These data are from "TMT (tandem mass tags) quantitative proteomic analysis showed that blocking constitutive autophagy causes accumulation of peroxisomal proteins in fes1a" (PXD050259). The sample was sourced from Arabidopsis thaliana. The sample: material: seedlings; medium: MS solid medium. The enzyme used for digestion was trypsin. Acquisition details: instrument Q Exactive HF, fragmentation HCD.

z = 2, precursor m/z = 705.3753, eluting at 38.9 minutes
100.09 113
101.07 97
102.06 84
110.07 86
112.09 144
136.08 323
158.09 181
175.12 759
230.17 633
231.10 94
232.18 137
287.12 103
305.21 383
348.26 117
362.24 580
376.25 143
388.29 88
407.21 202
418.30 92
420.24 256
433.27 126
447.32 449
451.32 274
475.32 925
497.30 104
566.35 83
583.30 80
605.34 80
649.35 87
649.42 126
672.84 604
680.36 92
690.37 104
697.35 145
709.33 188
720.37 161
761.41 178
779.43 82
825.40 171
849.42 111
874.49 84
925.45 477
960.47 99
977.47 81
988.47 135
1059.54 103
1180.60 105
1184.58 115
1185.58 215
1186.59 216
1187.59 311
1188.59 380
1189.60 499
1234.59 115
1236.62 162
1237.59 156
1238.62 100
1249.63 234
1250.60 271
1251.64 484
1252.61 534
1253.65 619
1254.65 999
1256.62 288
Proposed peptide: (+304.21)-QQEALETMR
Probability correct: 0.90
PTMs: a TMTpro tag on the N-terminus; Elemental formula: C52[13C]7H101N15[15N]2O20S; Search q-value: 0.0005; Order taken from the database: T7-M8
Interpreted peaks: Q immonium 101.07, E immonium 102.06, R-NH3 immonium 112.09, y1-NH3 158.09, y1 175.12, tag ion 305.21, y3 407.21, b1 433.27, b3 690.37, y6 720.37, b4 761.41, y7 849.42, b5 874.49, y8 977.47